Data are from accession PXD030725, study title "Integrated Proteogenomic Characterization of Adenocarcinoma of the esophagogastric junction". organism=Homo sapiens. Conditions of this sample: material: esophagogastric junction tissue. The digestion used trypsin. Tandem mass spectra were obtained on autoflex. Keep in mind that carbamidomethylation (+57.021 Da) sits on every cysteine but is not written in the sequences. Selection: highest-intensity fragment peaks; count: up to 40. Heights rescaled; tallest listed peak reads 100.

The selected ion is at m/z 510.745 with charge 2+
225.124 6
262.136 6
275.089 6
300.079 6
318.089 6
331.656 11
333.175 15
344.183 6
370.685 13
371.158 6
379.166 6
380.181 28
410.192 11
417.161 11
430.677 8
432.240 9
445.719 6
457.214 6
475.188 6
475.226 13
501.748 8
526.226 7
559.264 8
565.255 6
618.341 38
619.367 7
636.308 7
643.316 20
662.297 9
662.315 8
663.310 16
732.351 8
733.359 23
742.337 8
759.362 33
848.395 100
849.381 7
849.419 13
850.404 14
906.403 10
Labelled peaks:
y2 262.14
y3 333.18
y4 432.24
y6 618.34
y7 733.36
y8 848.40
y9^2+ 475.23
b8 759.36
b8-NH3 742.34
prec-H2O^2+ 501.75
int N(+0.98)DS-H2O 300.08
int N(+0.98)DS 318.09
int N(+0.98)DSV 417.16
Call: ATN(+0.98)DSVVADK [99%]
Calculated mass: 1019.4771 Da
Backbone bonds with an ion: 7 of 9
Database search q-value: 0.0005
Source protein: Proteasome subunit beta type-10 (PSMB10, P40306)
Residues: 59-68
Residues the ladder does not order: S5-V6, D9-K10